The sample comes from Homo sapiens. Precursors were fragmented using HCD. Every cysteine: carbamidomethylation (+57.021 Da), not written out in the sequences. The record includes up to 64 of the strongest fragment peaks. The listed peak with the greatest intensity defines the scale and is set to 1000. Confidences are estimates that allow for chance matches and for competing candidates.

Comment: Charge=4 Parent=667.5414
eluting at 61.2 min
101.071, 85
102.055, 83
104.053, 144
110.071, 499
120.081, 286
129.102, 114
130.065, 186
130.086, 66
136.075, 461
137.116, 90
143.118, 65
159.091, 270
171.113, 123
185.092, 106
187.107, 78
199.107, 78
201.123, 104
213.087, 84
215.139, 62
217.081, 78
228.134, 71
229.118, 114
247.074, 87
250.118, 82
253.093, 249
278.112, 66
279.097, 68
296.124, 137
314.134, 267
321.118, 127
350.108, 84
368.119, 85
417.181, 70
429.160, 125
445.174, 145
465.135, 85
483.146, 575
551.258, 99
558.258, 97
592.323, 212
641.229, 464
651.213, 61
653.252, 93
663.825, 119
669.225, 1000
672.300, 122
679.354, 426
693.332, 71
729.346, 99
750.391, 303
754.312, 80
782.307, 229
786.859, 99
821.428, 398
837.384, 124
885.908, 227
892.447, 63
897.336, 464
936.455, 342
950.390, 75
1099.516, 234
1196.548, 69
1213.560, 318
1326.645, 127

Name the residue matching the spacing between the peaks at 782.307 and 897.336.
The gap equals 115.029 and corresponds to aspartate (D), which has a residue mass of 115.027.

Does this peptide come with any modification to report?
No.

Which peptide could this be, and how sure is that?
HDDDWIDPTDMLNYDAASGTMRK
Chance of being right: 99%

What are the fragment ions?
[(104.053, "Imm-M"), (110.071, "Imm-H"), (129.102, "y1-H2O"), (130.086, "y1-NH3"), (136.075, "Imm-Y"), (159.091, "Imm-W"), (171.113, "PT-CO internal"), (185.092, "DP-CO internal"), (199.107, "PT internal"), (201.123, "ID-CO internal"), (213.087, "DP internal"), (217.081, "TD internal"), (228.134, "LN internal"), (229.118, "ID internal"), (247.074, "DM internal"), (250.118, "NY-CO internal"), (253.093, "b2"), (278.112, "NY internal"), (279.097, "YD internal"), (296.124, "DPT-H2O internal"), (314.134, "DPT internal"), (350.108, "b3-H2O"), (368.119, "b3"), (429.160, "DPTD internal"), (445.174, "PTDM internal"), (465.135, "b4-H2O"), (483.146, "b4"), (558.258, "PTDML internal"), (592.323, "y5"), (641.229, "a5"), (651.213, "b5-H2O"), (663.825, "y12++"), (669.225, "b5"), (672.300, "PTDMLN internal"), (679.354, "y6"), (729.346, "y13++"), (750.391, "y7"), (754.312, "a6"), (782.307, "b6"), (786.859, "y14++"), (821.428, "y8"), (837.384, "y15++"), (885.908, "y16++"), (897.336, "b7"), (936.455, "y9"), (1099.516, "y10"), (1213.560, "y11"), (1326.645, "y12")]

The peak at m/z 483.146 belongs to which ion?
m/z: 483.146 | Ion: b4 | Description: the first 4 residues (HDDD), charge 1+

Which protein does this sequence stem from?
Chloride channel CLIC-like protein 1 (CLCC1, Q96S66), residues 19 to 41.

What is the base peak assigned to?
The peak at m/z 669.225 is the ion b5, which here means the first 5 residues (HDDDW), charge 1+.